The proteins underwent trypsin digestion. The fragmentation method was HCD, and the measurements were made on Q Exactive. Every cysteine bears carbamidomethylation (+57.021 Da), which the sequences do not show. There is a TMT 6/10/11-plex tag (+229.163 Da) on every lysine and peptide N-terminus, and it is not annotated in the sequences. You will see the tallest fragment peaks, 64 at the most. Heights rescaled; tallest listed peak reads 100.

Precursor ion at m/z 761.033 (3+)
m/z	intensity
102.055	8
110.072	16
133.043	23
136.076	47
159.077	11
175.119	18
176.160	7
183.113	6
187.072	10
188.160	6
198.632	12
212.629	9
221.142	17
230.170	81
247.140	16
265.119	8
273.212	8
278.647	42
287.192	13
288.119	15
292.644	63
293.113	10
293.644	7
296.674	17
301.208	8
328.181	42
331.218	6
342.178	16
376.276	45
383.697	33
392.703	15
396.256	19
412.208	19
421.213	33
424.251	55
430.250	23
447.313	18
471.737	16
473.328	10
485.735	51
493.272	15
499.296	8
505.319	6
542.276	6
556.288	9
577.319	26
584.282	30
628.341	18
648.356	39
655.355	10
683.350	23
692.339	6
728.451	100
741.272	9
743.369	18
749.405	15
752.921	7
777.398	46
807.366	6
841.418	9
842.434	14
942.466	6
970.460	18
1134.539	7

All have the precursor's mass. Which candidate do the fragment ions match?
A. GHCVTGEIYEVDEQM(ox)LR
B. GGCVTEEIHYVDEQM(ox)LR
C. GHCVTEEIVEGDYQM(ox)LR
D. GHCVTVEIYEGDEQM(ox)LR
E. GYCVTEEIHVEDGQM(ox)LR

A fits best.

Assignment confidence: 0.99
Peak annotations:
immonium E	102.055
immonium H	110.072
immonium C(cam)	133.043
immonium Y	136.076
y1	175.119
b2^2	212.629
cleaved tag	230.170
b1	287.192
internal TGE	288.119
b3^2	292.644
b4^2	342.178
b5-18^2	383.697
b5^2	392.703
a2	396.256
b6-18^2	412.208
b6^2	421.213
b2	424.251
b7^2	485.735
y4-64	499.296
b8^2	542.276
a3	556.288
b3	584.282
y5-64	628.341
a4	655.355
b4	683.350
y5	692.339
y6-64	743.369
y6	807.366
b6	841.418
y7-64	842.434
a7	942.466
b7	970.460
y9-64	1134.539